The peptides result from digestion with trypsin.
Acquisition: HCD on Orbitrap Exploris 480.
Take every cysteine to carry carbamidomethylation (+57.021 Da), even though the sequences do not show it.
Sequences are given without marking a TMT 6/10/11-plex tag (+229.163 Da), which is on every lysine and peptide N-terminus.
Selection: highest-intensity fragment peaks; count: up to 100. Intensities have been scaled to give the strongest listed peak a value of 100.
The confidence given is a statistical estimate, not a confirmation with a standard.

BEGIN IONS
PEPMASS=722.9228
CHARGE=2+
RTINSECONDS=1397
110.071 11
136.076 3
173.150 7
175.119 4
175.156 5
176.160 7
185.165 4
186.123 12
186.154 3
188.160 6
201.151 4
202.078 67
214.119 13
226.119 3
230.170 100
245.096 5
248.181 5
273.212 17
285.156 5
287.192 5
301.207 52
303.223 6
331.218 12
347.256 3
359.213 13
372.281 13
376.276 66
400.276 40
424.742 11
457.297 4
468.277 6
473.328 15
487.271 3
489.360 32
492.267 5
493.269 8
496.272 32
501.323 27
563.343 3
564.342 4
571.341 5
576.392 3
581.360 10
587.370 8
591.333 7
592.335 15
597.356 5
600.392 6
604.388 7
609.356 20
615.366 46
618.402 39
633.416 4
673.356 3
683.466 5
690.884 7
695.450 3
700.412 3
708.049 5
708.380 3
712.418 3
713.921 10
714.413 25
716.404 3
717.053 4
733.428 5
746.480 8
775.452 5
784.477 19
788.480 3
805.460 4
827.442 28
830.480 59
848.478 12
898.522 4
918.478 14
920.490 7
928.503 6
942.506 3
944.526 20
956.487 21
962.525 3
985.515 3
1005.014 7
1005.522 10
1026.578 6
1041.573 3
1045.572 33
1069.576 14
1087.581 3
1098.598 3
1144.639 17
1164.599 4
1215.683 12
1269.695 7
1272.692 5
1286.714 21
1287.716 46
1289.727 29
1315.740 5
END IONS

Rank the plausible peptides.
AVTNPDEIK [99%]

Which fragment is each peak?
- y1, 376.276
- y2, 489.360
- y3, 618.402
- y4, 733.428
- y5, 830.480
- y6, 944.526
- y7, 1045.572
- y8, 1144.639
- b1, 301.207
- b2, 400.276
- b3, 501.323
- b4, 615.366
- b5, 712.418
- b6, 827.442
- b7, 956.487
- b8, 1069.576
- y3-H2O, 600.392
- y4-NH3, 716.404
- b4-H2O, 597.356
- a1, 273.212
- a2, 372.281
- a3, 473.328
- a4, 587.370
- a8, 1041.573
- precursor-H2O²⁺, 713.921
- precursor-NH3²⁺, 714.413
- tag ion, 230.170

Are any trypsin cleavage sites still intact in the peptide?
Missed cleavages: none.

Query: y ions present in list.
y1, y2, y3, y4, y5, y6, y7 and y8.

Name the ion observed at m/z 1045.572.
m/z 1045.572 is y7: the last 7 residues (TNPDEIK), charge 1+.

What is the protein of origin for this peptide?
Malonyl CoA-acyl carrier protein transacylase (fabD, A0A411DR06, Chryseobacterium indologenes), residues 229 to 237.